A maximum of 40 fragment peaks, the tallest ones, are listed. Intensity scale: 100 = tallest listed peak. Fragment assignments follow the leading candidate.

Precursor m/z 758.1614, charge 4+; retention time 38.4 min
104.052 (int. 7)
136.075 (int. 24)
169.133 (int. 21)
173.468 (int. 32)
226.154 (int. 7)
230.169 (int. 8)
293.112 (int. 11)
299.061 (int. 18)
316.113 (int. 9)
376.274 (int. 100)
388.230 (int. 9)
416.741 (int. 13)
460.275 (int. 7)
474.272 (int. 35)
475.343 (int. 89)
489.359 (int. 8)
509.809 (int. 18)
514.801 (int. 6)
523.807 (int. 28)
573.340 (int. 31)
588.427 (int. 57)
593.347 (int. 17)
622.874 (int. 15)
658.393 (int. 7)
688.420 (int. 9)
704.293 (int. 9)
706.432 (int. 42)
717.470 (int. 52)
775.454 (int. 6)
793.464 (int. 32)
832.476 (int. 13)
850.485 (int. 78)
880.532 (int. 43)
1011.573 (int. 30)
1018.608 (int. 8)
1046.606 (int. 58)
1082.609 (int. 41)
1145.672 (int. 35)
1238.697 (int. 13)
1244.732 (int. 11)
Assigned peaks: 376.274 y1, 475.343 y2, 850.485 b6, 1046.606 b8, 588.427 y3, 717.470 y4, 880.532 y5, 706.432 b4, 1082.609 y7, 1145.672 b9, 793.464 b5, 1011.573 y6, 136.075 Imm-Y, 593.347 b3, 832.476 b6-H2O, 1238.697 y9, 1244.732 b10, 293.112 YE internal, 688.420 b4-H2O, 316.113 AED internal, 1018.608 a8, 230.169 cleaved tag, 104.052 Imm-M, 775.454 b5-H2O
Top candidate: [+229.1629]-IYSISGPVVVAEDMTGVAMYELVK[+229.1629] [99%]
Mass error: -3.5 ppm
Intensity explained: 75%
Measured neutral mass: 3028.616 Da
Order taken from the database: I1-S3, P7-V8, A11-T15, G16-V17

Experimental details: The sample material stems from Thermochaetoides thermophila. Conditions of this sample: strain: CGMCC 3.17990; material: mycelium; medium: CCM medium; time: 3 days growth; temperature: 30, 50 and 55 °C mixed in one TMT set; fraction: 9. Proteins were subjected to digestion with trypsin. Acquired on Q Exactive Plus with HCD.